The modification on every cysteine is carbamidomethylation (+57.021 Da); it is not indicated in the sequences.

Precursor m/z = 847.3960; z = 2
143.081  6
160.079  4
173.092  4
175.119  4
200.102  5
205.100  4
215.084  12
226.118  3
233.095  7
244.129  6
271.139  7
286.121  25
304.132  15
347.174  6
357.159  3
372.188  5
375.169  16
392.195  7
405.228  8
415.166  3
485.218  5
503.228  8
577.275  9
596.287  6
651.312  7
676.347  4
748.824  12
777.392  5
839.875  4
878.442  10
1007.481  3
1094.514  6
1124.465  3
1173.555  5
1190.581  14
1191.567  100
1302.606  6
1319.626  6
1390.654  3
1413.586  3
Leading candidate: MTAAQPSETTVGN(deam)MVR - 0.99
Mods: deamidation on N13; Molecular formula: C68H116N20O26S2; Monoisotopic mass: 1692.7811 Da; Stretches of unproven order: M1-T2, G12-N13, M14-V15
Annotation: 175.119: y1, 405.228: y3, 577.275: y5, 676.347: y6, 777.392: y7, 878.442: y8, 1007.481: y9, 1094.514: y10, 1191.567: y11, 596.287: y11(2+), 1319.626: y12, 1390.654: y13, 233.095: b2, 304.132: b3, 375.169: b4, 503.228: b5, 1173.555: y11-18, 1302.606: y12-17, 651.312: y12-18(2+), 215.084: b2-18, 286.121: b3-18, 357.159: b4-18, 485.218: b5-18, 205.100: a2, 347.174: a4, 143.081: AA internal, 173.092: TA internal, 200.102: AQ internal, 226.118: QP internal, 244.129: TAA internal, 271.139: AAQ internal, 372.188: TAAQ internal

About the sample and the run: Organism of origin: Homo sapiens. Cleavage enzyme: trypsin. Ions fragmented via HCD.